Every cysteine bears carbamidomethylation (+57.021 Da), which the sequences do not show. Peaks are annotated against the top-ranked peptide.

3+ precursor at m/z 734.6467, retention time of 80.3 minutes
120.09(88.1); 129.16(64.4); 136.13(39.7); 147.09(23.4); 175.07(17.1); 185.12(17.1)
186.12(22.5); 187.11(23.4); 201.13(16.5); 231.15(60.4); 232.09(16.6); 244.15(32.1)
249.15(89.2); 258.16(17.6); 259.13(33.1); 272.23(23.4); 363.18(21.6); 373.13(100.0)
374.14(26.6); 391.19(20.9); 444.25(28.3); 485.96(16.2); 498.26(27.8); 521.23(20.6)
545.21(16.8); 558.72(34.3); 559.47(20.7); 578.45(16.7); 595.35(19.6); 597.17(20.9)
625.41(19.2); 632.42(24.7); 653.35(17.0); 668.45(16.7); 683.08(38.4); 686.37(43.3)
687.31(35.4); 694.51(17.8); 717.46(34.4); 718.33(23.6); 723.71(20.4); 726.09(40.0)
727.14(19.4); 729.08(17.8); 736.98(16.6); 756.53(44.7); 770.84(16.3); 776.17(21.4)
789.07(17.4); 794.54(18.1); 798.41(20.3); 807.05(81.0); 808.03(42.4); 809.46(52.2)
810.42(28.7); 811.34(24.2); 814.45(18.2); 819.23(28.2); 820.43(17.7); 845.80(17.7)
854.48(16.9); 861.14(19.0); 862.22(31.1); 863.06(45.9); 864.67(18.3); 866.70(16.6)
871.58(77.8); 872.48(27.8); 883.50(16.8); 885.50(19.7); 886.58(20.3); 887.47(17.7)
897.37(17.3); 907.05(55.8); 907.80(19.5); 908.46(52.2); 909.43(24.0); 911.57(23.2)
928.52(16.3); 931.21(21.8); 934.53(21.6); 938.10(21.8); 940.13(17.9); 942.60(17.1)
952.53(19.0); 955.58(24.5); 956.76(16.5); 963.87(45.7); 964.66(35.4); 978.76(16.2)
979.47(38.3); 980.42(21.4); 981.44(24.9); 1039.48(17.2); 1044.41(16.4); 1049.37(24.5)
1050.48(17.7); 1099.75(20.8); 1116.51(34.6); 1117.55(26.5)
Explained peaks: none made
Interpretation: unknown
Neutral mass: 2200.918 Da

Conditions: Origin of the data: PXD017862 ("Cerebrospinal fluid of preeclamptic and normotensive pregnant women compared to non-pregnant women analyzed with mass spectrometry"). Sample organism: Homo sapiens. Recorded for this sample: material: cerebrospinal fluid; clinical group: non-pregnant. Proteins were proteolysed with trypsin. MS/MS on Orbitrap Fusion Lumos, fragmentation by HCD. Low-resolution MS/MS; allow 0.5 m/z on fragment masses.